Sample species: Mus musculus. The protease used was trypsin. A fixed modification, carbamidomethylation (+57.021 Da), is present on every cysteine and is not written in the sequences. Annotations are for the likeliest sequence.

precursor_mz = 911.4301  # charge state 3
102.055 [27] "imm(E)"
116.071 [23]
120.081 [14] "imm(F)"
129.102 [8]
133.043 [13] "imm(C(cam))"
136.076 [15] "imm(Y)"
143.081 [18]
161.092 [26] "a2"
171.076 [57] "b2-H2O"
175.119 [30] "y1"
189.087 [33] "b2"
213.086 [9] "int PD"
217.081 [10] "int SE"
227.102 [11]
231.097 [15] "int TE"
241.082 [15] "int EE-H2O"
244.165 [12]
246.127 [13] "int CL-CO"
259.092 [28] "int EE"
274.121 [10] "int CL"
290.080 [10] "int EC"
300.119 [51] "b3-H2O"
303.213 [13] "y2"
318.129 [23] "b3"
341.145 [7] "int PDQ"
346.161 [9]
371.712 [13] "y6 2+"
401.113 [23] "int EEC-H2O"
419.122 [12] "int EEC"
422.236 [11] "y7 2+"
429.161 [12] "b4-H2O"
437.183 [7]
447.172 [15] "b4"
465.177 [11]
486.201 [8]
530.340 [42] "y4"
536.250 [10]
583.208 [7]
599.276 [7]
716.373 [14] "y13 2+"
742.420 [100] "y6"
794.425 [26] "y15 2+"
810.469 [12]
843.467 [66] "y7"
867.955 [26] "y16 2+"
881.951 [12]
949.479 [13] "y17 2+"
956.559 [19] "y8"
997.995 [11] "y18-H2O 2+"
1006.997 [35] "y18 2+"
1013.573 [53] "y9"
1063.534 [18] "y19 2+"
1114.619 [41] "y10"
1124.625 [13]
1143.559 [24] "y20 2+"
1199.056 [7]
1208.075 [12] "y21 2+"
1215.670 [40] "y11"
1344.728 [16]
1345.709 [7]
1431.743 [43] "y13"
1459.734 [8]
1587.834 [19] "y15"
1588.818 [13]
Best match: STEECLS(+27.99)YFGVSETTGLTPDQVKR 0.90
Modified residues: formylation on S7
Calculated monoisotopic mass: 2731.2647 Da
Mass error: +1.4 ppm
Bonds covered: 18 of 23
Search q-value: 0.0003
Protein match: Sarcoplasmic/endoplasmic reticulum calcium ATPase 1 (Atp2a1, Q8R429)
Residues: 8-31
Organism: Mus musculus